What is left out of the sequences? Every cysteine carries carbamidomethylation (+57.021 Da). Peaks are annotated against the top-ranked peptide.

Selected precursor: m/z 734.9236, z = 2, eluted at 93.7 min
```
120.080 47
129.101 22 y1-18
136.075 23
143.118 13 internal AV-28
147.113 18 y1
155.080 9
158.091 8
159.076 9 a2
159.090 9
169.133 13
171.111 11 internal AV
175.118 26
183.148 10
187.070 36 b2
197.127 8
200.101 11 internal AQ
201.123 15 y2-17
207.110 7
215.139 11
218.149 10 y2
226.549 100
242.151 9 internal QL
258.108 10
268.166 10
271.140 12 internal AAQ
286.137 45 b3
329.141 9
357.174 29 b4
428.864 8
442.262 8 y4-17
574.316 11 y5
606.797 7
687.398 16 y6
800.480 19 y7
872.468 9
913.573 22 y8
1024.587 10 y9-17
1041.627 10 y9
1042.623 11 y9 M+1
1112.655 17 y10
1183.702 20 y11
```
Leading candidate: DAVAAQLILDQIAK (0.99)
PTMs: none
Formula: C65H113N17O21
Monoisotopic mass: 1467.8297 Da
Error: +2.0 ppm
Intensity explained: 54%
Backbone bonds with an ion: 10 of 13
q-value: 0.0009
Measured neutral mass: 1467.833 Da

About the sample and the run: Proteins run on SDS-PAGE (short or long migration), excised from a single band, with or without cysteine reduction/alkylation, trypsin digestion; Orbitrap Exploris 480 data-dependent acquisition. Sample conditions: material: tomb wall material. Proteins were cut into peptides with trypsin. The measurements used Orbitrap Exploris 480 as the mass spectrometer and HCD for fragmentation.